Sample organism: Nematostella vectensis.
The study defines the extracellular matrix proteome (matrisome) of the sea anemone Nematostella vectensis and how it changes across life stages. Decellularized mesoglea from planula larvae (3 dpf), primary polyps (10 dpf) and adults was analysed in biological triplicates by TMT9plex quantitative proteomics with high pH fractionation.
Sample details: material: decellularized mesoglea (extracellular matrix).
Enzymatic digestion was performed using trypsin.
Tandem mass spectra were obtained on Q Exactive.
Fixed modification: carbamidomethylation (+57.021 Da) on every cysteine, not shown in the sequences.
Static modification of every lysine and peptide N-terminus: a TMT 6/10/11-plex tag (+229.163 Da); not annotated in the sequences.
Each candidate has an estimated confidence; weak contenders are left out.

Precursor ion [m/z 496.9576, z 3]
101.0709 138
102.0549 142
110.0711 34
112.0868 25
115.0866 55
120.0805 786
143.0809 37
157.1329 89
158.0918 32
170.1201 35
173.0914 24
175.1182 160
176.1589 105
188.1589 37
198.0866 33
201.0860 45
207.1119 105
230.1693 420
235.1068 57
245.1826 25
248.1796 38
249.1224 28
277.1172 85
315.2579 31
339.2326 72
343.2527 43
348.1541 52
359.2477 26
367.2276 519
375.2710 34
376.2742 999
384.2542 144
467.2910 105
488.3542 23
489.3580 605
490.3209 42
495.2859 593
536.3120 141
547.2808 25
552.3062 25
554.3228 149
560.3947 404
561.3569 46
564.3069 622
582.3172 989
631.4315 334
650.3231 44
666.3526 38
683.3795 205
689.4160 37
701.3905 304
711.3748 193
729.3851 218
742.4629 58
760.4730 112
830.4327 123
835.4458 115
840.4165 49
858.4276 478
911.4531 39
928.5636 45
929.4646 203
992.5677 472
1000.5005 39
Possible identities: {"HQSFEAAIK": "confident"}
Elemental formula: C62[13C]8H111N15[15N]2O18
Theoretical neutral mass: 1487.8502 Da
Precursor mass error: +0.5 ppm
Share of listed intensity explained: 82%
Source protein: PPM-type phosphatase domain-containing protein (NEMVEDRAFT_v1g213347, A7SJS2)
Species: Nematostella vectensis
Order taken from the database: none
Assigned peaks: {"Imm-Q": 101.0709, "Imm-E": 102.0549, "Imm-H": 110.0711, "int. AA-CO": 115.0866, "Imm-F": 120.0805, "int. AA": 143.0809, "int. EA-CO": 173.0914, "int. EA": 201.0860, "int. SF-CO": 207.1119, "intact tag": 230.1693, "int. SF": 235.1068, "y2 2+": 245.1826, "int. FE-CO": 249.1224, "int. FE": 277.1172, "a1": 339.2326, "int. FEA": 348.1541, "y1-NH3": 359.2477, "b1": 367.2276, "y1": 376.2742, "a2": 467.2910, "y2": 489.3580, "b2": 495.2859, "a3": 554.3228, "y3": 560.3947, "b3-H2O": 564.3069, "b3": 582.3172, "y4": 631.4315, "a4": 701.3905, "b4-H2O": 711.3748, "b4": 729.3851, "y5-H2O": 742.4629, "y5": 760.4730, "a5": 830.4327, "b5-H2O": 840.4165, "b5": 858.4276, "b6-H2O": 911.4531, "b6": 929.4646, "b7": 1000.5005}